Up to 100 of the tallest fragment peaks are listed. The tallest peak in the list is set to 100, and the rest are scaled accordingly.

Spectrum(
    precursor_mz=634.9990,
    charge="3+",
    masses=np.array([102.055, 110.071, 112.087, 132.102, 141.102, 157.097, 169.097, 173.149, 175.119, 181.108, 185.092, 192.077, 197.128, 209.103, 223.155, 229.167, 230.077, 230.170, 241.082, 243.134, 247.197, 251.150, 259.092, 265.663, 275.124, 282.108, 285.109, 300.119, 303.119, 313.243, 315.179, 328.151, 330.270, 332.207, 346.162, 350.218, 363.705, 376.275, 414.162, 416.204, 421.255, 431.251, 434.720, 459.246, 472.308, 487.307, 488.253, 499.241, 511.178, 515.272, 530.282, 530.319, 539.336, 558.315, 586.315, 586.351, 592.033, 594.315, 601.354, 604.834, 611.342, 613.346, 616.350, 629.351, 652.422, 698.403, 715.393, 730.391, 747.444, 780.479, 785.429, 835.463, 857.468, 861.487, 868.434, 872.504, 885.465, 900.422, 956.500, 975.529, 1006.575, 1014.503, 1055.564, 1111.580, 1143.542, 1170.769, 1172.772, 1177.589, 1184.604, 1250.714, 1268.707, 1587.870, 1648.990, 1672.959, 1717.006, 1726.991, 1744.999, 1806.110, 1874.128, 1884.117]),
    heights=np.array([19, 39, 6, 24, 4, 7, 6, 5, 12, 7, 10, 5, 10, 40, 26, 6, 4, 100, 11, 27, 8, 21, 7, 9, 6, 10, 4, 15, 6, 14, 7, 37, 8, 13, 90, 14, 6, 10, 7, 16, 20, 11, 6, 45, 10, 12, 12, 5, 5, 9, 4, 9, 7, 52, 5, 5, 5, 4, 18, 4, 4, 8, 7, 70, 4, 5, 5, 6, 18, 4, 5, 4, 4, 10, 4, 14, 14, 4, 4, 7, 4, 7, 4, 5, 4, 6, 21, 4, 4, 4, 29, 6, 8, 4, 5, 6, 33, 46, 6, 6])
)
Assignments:
* 102.055 = imm. E
* 110.071 = imm. H
* 132.102 = y1
* 181.108 = a2
* 209.103 = b2
* 230.170 = cleaved tag
* 243.134 = y2-H2O
* 282.108 = int. PSD-H2O
* 300.119 = int. PSD
* 315.179 = b6(2+)
* 328.151 = b3-H2O
* 346.162 = b3
* 350.218 = int. HIV
* 363.705 = b7(2+)
* 414.162 = int. PSDN
* 421.255 = int. HIVA
* 431.251 = y5(2+)
* 459.246 = b4
* 530.319 = a5
* 558.315 = b5
* 586.351 = int. NNK[TMT6plex]
* 601.354 = a6
* 611.342 = b6-H2O
* 616.350 = int. K[TMT6plex]EE
* 629.351 = b6
* 715.393 = int. NNK[TMT6plex]E
* 730.391 = int. NK[TMT6plex]EE
* 747.444 = y4
* 861.487 = y5
* 885.465 = int. PSDNNK[TMT6plex]
* 975.529 = y6
* 1177.589 = y8
Suggested sequence: AHHIVAPSDNNK[TMT6plex]EEL (confidence 0.99)
Precursor error: -2.4 ppm
Cleavages seen: 10 of 14
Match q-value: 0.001
From protein: Thymidine kinase (tdk, P65230)
Residues: 185-199
Precursor neutral mass: 1901.975 Da

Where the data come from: In terms of species, the sample is from Staphylococcus aureus. Conditions of this sample: tmt mix: ticagrelor doses and temperatures (2D thermal proteome profiling). Protease used: trypsin. The spectra were recorded on Q Exactive.